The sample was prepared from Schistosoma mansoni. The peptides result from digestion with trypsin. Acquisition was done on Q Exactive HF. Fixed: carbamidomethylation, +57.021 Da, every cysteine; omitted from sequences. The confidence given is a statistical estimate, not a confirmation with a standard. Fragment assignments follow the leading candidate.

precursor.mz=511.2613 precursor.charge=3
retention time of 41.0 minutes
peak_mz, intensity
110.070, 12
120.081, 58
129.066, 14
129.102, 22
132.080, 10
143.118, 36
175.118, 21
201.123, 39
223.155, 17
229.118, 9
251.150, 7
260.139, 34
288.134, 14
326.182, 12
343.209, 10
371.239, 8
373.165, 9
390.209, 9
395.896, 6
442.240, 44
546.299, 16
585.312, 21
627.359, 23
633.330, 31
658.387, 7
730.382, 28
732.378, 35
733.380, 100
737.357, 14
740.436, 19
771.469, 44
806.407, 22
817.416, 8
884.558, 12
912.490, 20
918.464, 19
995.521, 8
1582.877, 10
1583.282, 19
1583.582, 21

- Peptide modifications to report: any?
  None to report.

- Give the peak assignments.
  [(175.118, "y1 +R"), (390.209, "y3 +SQ"), (546.299, "y5 +GV"), (633.330, "y6 +S"), (730.382, "y7 +P"), (817.416, "y8 +S"), (918.464, "y9 +T"), (229.118, "b2 +DL"), (201.123, "a2")]

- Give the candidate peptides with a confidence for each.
  DLTANVTSPSGVSQR
Estimated confidence: 99%